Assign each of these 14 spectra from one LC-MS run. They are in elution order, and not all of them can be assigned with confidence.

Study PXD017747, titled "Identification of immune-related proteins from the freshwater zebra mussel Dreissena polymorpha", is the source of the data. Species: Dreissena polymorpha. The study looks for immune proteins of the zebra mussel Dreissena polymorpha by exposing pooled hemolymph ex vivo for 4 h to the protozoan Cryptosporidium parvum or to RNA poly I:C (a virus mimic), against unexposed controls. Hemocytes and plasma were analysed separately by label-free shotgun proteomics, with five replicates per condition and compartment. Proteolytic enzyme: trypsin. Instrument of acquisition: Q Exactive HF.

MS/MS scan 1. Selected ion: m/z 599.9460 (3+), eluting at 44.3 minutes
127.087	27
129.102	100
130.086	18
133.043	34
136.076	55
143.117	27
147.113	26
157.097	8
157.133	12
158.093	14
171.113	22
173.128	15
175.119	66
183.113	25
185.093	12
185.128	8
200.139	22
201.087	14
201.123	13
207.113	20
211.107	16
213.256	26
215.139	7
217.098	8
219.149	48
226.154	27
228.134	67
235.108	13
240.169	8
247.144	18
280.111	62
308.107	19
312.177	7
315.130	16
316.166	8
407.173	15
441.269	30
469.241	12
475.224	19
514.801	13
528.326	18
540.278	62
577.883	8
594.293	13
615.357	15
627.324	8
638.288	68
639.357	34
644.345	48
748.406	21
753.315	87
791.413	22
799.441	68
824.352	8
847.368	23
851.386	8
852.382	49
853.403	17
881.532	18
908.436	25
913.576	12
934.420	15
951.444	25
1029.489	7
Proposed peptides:
1. C(cam)FPKN(deam)GAAVVDYNGER (confidence 90%)
Fragment annotation: a(1)+ 133.04, imm. Y 136.08, y(1)-NH3+ 158.09, y(1)+ 175.12, a(2)+ 280.11, b(2)+ 308.11, internal N(deam)GAA 315.13, internal PKN(deam)GA 469.24, y(4)+ 475.22, internal PKN(deam)GAA 540.28, y(5)+ 638.29, y(6)+ 753.32, b(8)+ 847.37, y(7)+ 852.38, y(8)-NH3+ 934.42, y(8)+ 951.44

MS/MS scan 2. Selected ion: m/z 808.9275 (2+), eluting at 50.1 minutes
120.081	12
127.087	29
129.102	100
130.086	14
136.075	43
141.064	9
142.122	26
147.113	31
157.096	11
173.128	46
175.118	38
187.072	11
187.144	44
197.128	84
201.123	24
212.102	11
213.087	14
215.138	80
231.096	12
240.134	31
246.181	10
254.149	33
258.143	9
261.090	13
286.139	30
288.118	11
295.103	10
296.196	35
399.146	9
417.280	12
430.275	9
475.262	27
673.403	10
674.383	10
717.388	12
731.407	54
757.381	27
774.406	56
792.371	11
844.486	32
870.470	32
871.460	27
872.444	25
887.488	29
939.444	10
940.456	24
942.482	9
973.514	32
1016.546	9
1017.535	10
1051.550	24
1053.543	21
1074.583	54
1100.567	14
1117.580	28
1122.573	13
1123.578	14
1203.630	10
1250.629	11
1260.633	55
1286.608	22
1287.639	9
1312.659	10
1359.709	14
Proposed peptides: no reliable match

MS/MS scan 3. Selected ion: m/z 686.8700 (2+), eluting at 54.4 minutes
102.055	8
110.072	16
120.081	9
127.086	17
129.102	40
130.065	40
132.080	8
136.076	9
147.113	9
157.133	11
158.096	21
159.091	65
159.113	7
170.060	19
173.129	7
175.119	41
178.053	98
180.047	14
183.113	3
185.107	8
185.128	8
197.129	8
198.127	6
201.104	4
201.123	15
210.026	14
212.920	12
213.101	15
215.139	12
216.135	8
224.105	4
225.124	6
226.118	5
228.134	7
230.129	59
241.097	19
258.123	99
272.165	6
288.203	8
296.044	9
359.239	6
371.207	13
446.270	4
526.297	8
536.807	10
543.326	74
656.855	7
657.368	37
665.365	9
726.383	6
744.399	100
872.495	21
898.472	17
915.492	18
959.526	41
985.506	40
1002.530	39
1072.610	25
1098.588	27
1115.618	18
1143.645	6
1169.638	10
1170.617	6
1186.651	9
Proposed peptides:
1. WALSK(carb)SNPSALR (confidence 90%)
Fragment annotation: internal AL-CO 157.13, imm. W 159.09, internal LS-CO 173.13, y(1)+ 175.12, internal LS-H2O 183.11, internal AL 185.13, internal LS 201.12, a(2)+ 230.13, b(2)+ 258.12, y(2)+ 288.20, y(3)+ 359.24, b(3)+ 371.21, y(4)+ 446.27, y(5)-NH3+ 526.30, y(5)+ 543.33, y(6)+ 657.37, y(7)-H2O+ 726.38, y(7)+ 744.40, y(8)-NH3+ 898.47, y(8)+ 915.49, y(9)-NH3+ 985.51, y(9)+ 1002.53, y(10)-NH3+ 1098.59, y(10)+ 1115.62, y(11)-NH3+ 1169.64, y(11)+ 1186.65

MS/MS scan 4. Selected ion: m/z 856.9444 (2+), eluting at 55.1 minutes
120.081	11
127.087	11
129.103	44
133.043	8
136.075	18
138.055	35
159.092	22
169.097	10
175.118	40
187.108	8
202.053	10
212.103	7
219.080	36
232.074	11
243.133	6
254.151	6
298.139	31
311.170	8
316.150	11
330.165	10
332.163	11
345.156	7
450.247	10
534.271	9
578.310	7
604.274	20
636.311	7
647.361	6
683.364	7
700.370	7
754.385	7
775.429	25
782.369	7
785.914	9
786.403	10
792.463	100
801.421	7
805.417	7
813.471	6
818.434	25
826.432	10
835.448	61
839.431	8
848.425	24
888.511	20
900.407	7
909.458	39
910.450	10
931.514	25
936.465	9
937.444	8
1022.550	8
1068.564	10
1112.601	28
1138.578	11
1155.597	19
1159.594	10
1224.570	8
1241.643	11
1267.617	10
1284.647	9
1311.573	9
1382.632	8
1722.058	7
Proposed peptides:
1. VSELESHIEELK(carb)TR (confidence 75%)
2. anything else (confidence 25%)
Fragment annotation: b(2)-H2O+ 169.10, y(1)+ 175.12, b(2)+ 187.11, b(3)-H2O+ 298.14, b(3)+ 316.15, internal SEL 330.17, y(9)++ 578.31, b(7)+ 782.37, y(6)-NH3+ 801.42, y(6)+ 818.43, prec-NH3++ 848.43, y(7)+ 931.51, y(8)+ 1068.56, y(9)-NH3+ 1138.58, y(9)+ 1155.60, y(10)-NH3+ 1267.62, y(10)+ 1284.65

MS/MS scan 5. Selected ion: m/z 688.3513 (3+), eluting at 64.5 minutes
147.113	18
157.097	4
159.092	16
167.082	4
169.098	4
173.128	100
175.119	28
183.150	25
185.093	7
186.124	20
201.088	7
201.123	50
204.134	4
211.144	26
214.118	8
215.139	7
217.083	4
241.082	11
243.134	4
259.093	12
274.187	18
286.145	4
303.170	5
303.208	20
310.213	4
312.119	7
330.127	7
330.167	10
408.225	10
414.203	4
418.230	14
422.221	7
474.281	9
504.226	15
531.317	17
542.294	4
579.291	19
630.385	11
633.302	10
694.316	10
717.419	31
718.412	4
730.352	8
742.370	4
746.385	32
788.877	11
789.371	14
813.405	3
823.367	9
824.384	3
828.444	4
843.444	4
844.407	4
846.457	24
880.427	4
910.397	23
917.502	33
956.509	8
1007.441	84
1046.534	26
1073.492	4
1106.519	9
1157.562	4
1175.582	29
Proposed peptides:
1. FGKN(deam)GGAIPIVPSEDFEQR at M+1 (confidence 90%)
Fragment annotation: y(1)+ 175.12, internal PIV 310.21, y(3)-H2O+ 414.20, b(9)++ 422.22, y(8)++ 504.23, y(4)+ 579.29, b(7)+ 633.30, y(5)+ 694.32, b(15)++ 742.37, b(8)+ 746.39, y(6)+ 823.37, b(9)+ 843.44, b(17)++ 880.43, y(7)+ 910.40, b(10)+ 956.51, y(8)+ 1007.44, y(9)+ 1106.52

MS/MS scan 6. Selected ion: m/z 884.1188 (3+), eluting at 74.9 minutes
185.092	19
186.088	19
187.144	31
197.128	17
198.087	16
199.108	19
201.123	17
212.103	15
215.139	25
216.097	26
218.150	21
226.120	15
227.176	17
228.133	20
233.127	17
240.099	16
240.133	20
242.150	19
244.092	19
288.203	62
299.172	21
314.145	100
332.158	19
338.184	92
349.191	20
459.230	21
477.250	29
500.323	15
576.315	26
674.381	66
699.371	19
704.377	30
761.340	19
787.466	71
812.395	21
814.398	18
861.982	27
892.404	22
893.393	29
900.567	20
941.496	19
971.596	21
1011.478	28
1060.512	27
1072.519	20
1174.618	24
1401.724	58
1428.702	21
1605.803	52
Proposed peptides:
1. NAQLAGSDSSLGFWDEAIISSGPAKK at M+1 (confidence 90%)
Fragment annotation: b(2)+ 186.09, internal AGS-H2O 198.09, internal AGS 216.10, internal GPA 226.12, y(5)-NH3++ 242.15, b(3)+ 314.15, y(5)+ 500.32, y(7)+ 674.38, y(8)+ 787.47, y(9)+ 900.57, y(10)+ 971.60, y(13)+ 1401.72, y(15)+ 1605.80

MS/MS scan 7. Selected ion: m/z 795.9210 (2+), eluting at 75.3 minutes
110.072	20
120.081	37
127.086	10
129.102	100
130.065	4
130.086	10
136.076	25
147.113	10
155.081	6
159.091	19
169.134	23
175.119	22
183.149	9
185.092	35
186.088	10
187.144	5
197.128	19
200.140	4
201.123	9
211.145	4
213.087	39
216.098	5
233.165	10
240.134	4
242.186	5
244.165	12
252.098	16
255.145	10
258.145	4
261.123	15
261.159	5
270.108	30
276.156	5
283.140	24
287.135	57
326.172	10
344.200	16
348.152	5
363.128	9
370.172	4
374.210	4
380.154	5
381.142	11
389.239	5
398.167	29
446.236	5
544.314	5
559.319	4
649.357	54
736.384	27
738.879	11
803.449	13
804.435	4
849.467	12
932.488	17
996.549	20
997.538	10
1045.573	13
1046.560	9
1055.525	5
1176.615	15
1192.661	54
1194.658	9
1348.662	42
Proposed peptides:
1. LKGDMLEMILSSPR at M+1 (confidence 90%)
Fragment annotation: y(1)+ 175.12, b(2)+ 242.19, y(2)-NH3+ 255.15, y(4)+ 446.24, y(5)+ 559.32, y(13)++ 738.88, y(7)+ 803.45, y(8)+ 932.49, y(9)+ 1045.57, y(10)+ 1176.62, y(12)+ 1348.66

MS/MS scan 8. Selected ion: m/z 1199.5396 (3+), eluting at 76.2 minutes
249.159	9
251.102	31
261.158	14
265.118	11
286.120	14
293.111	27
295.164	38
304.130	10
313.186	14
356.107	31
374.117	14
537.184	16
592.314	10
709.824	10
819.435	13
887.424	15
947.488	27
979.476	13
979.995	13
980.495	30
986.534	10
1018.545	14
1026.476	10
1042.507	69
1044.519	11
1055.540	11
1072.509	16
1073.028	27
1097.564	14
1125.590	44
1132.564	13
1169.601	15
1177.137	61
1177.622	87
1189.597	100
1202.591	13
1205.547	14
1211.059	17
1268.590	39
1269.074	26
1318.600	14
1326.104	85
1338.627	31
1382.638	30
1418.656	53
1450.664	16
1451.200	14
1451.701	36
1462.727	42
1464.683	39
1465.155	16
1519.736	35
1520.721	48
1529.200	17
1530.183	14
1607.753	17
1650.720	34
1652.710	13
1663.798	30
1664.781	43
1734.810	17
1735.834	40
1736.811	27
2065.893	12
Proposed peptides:
1. NVVIERDTDFNDIAAAGRGEYNDDLYEEDYI at M+2 (confidence 90%)
Fragment annotation: y(2)+ 295.16, b(3)+ 313.19, internal EED-H2O 356.11, internal EED 374.12, internal YEED 537.18, b(12)++ 709.82, b(18)++ 979.48, b(9)+ 1042.51, b(20)++ 1072.51, b(10)+ 1189.60, b(22)++ 1211.06, b(23)++ 1268.59, b(24)++ 1326.10, b(25)++ 1382.64, b(12)+ 1418.66, b(29)++ 1650.72

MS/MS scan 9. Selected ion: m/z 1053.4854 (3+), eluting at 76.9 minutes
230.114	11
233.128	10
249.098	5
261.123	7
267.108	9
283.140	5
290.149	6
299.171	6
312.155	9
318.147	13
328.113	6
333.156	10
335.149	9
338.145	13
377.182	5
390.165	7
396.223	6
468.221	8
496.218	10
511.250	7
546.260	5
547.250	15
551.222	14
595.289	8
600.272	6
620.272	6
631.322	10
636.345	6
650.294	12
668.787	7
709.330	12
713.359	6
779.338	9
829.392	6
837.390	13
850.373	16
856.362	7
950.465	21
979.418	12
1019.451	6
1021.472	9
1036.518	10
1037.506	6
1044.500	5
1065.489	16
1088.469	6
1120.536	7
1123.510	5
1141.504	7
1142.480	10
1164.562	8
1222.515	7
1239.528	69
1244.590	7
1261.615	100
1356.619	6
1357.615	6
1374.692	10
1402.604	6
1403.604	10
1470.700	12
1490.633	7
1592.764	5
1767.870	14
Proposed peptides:
1. TQPGYPGQIDC(cam)ANYSMLPVDLQYNQER at M+1 (confidence 98%)
Fragment annotation: b(2)+ 230.11, internal QPG 283.14, a(3)+ 299.17, internal PVD 312.16, internal PGY 318.15, internal PGQI 396.22, internal PGQID 511.25, y(4)+ 546.26, b(5)+ 547.25, internal PGYPGQ 600.27, y(10)++ 631.32, y(5)+ 709.33, b(8)+ 829.39, y(6)+ 837.39, y(7)+ 950.47, y(8)+ 1065.49, y(9)+ 1164.56, y(10)-NH3+ 1244.59, y(10)+ 1261.62, y(11)+ 1374.69, b(13)+ 1402.60, b(13)+ M+1 1403.60, y(13)+ 1592.76

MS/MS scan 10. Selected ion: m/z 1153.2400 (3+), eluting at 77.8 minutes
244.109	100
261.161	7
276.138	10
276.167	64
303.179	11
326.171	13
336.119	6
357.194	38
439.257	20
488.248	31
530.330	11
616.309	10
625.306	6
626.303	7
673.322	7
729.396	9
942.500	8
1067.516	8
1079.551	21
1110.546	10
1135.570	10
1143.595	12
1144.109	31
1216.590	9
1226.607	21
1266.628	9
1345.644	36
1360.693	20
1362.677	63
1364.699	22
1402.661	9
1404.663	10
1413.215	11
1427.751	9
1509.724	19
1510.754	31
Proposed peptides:
1. GWIFQPATNQNIAYQNVFPGEHNVLQPDTR at M+3 (confidence 80%)
2. anything else (confidence 20%)
Fragment annotation: b(2)+ 244.11, internal IF 261.16, y(2)+ 276.17, b(3)+ 357.19, y(4)+ 488.25, y(5)+ 616.31, y(12)-NH3++ 673.32, y(6)+ 729.40, y(8)+ 942.50, y(9)+ 1079.55, y(12)-NH3+ 1345.64, y(12)+ 1362.68

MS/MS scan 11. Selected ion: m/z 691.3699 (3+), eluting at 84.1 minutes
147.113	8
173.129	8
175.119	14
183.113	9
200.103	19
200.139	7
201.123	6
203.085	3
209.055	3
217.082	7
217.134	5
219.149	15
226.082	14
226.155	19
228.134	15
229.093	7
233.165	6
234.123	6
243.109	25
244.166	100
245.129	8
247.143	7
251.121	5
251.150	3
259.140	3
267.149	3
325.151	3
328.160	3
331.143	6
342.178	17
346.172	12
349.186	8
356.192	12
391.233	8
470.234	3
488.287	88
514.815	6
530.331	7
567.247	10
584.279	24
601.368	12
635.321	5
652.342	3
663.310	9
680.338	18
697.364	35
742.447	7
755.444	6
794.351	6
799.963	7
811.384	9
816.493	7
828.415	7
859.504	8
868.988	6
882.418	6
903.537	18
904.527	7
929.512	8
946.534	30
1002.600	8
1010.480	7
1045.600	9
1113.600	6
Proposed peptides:
1. NQLNNIMAQVSSK(carb)IPFPK (confidence 90%)
Fragment annotation: y(1)+ 147.11, internal AQ 200.10, internal LN-CO 200.14, internal MA 203.09, internal PF-CO 217.13, b(2)-NH3+ 226.08, y(2)-H2O+ 226.16, internal LN 228.13, internal NN 229.09, b(2)+ 243.11, y(2)+ 244.17, internal PF 245.13, internal SK(carb) 259.14, internal SSK(carb)-H2O 328.16, internal MAQ 331.14, internal LNN 342.18, internal SSK(carb) 346.17, b(3)+ 356.19, y(3)+ 391.23, b(4)+ 470.23, y(4)+ 488.29, b(5)-NH3+ 567.25, b(5)+ 584.28, y(5)+ 601.37, b(6)-NH3+ 680.34, b(6)+ 697.36, y(6)-NH3+ 755.44, b(7)-NH3+ 811.38, y(7)+ 859.50, b(8)-NH3+ 882.42, y(8)-NH3+ 929.51, y(8)+ 946.53, b(9)-NH3+ 1010.48, y(9)+ 1045.60

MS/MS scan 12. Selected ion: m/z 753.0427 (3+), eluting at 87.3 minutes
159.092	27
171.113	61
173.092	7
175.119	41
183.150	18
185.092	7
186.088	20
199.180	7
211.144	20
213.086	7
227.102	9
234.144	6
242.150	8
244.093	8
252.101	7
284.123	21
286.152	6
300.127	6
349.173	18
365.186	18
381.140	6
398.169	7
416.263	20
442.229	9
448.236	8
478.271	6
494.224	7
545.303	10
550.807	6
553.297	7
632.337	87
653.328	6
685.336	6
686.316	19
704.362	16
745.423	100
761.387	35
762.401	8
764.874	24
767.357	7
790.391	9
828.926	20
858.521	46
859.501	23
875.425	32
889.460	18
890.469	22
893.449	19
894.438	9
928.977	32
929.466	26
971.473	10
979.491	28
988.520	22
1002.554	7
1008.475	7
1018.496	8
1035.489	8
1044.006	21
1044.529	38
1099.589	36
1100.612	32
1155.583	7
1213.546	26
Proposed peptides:
1. GLETAEKGFEEWLLSELQR plus a sodium ion in place of a proton (+21.982 Da), site not determined (confidence 90%)
Fragment annotation: imm. W 159.09, b(2)+ 171.11, internal TA 173.09, y(1)+ 175.12, internal LQ 242.15, y(2)-NH3+ 286.15, b(7)++ 365.19, y(3)+ 416.26, y(4)+ 545.30, y(5)+ 632.34, y(16)+++ 653.33, y(6)+ 745.42, y(12)++ 764.87, y(13)++ 828.93, y(7)+ 858.52, y(14)++ 893.45, y(15)++ 928.98, y(16)++ 979.49, y(17)-NH3++ 1035.49, y(17)++ 1044.01, b(11)+ 1213.55

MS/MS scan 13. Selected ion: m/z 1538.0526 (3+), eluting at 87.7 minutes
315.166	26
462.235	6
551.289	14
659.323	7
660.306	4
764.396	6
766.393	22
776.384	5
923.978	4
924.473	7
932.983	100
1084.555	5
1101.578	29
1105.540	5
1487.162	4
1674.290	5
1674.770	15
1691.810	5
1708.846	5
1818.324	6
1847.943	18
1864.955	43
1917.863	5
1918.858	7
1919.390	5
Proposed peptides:
1. NSIFTNVAETADGGFFWEGLEDETDPHVTITDWLGNNWRR at M+2 (confidence 60%)
2. anything else (confidence 40%)
Fragment annotation: b(3)+ 315.17, b(4)+ 462.24, y(8)++ 551.29, y(10)++ 659.32, b(6)-NH3+ 660.31, y(12)++ 766.39, b(7)+ 776.38, y(15)-H2O++ 923.98, y(15)-NH3++ 924.47, y(15)++ 932.98, y(8)-NH3+ 1084.56, y(8)+ 1101.58, y(18)++ 1105.54, y(28)++ 1674.29, y(15)-NH3+ 1847.94, y(15)+ 1864.96, y(33)++ 1917.86

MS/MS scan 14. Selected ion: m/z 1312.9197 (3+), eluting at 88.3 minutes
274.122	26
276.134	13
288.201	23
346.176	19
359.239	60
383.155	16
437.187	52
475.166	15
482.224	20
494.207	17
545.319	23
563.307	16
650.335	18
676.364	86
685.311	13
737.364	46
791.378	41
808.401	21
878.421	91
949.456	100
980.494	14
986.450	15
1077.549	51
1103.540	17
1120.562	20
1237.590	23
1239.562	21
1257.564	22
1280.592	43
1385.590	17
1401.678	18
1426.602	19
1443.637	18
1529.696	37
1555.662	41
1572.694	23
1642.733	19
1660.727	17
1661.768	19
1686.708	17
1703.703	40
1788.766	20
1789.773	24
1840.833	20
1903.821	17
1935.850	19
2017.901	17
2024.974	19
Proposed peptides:
1. QGVDVSANQSAAEIEDT(fo)EIFQM(ox)EYC(cam)KASDMWALR (confidence 30%)
2. anything else (confidence 70%)
Fragment annotation: internal FQ 276.13, y(2)+ 288.20, y(3)+ 359.24, b(4)-NH3+ 383.16, b(5)-NH3+ 482.22, y(4)+ 545.32, y(5)+ 676.36, y(6)+ 791.38, y(7)+ 878.42, y(8)+ 949.46, b(10)+ 986.45, y(9)+ 1077.55, y(10)+ 1237.59, b(13)-H2O+ 1239.56, b(13)+ 1257.56, y(12)+ 1529.70, b(31)++ 1789.77